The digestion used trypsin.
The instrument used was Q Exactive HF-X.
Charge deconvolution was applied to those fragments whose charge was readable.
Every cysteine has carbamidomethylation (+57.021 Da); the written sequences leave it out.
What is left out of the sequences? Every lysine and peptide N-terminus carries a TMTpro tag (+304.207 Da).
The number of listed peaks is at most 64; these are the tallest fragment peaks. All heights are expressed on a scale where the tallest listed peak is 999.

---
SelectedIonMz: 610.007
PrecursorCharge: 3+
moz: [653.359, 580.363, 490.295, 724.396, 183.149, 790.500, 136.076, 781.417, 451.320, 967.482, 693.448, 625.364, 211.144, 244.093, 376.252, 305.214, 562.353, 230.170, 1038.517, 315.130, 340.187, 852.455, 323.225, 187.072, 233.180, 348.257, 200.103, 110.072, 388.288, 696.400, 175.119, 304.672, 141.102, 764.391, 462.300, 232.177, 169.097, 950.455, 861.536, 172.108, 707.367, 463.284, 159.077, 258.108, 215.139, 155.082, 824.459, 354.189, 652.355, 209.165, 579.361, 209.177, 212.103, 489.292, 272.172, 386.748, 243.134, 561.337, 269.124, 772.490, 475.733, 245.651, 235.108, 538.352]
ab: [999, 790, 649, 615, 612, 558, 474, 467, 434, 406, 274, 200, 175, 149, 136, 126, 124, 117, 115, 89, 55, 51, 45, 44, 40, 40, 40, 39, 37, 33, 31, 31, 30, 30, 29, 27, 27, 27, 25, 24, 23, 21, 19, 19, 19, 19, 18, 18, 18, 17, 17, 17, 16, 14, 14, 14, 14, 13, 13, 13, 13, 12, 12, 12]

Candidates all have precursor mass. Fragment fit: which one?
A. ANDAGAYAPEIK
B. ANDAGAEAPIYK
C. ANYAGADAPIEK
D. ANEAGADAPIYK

Option C: ANYAGADAPIEK. Ion types: b and y; matched: 8 for A, 3 for B, 13 for C and 3 for D.

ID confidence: 99%
Explained peaks:
immonium Y	136.076
int AP-CO	141.102
int AD-CO	159.077
int AP	169.097
int PI-CO	183.149
int AD	187.072
int AGA	200.103
int PI	211.144
int IE-CO	215.139
int YA	235.108
int IE	243.134
int GAD	244.093
int ADA	258.108
cleaved tag	305.214
int AGAD	315.130
int PIE	340.187
a1	348.257
b1	376.252
y4-H2O++	386.748
y1	451.320
a2	462.300
b2	490.295
y2-H2O	562.353
y2	580.363
a3	625.364
b3	653.359
y3	693.448
a4	696.400
b4-NH3	707.367
b4	724.396
b5-NH3	764.391
y4-H2O	772.490
b5	781.417
y4	790.500
a6	824.459
b6	852.455
y5	861.536
b7-NH3	950.455
b7	967.482
b8	1038.517